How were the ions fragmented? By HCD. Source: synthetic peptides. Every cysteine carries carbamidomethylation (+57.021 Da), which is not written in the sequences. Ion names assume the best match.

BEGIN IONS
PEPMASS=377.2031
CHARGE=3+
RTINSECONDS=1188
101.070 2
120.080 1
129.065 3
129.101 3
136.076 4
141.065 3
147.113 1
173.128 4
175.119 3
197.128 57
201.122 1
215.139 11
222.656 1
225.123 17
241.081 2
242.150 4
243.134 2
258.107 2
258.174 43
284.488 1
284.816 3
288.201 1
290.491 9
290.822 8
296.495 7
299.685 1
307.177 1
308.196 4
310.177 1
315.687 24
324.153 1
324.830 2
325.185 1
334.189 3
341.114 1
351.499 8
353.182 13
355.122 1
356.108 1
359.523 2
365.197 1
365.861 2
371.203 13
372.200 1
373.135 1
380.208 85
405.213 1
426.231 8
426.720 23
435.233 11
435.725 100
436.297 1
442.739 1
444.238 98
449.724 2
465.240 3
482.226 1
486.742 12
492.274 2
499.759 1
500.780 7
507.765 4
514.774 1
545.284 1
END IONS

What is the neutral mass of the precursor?
The m/z less the proton mass (1.00728), all multiplied by 3, is 1128.587 Da.

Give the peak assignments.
[(101.070, "immonium Q"), (175.119, "y1+"), (215.139, "a2+"), (222.656, "y3++"), (225.123, "b2-H2O+"), (242.150, "int. LQ"), (243.134, "b2+"), (258.107, "int. QE"), (258.174, "y4++"), (288.201, "y2+"), (296.495, "y7+++"), (307.177, "y5-NH3++"), (315.687, "y5++"), (334.189, "y8+++"), (353.182, "b3-H2O+"), (355.122, "int. QED-H2O"), (371.203, "p-H2O+++"), (373.135, "int. QED"), (380.208, "y6++"), (435.233, "y7-H2O++"), (435.725, "y7-NH3++"), (444.238, "y7++"), (482.226, "b4-H2O+"), (500.780, "y8++")]

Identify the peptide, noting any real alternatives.
ELQEDARIR
Conf.: 99%
Other contenders: n/a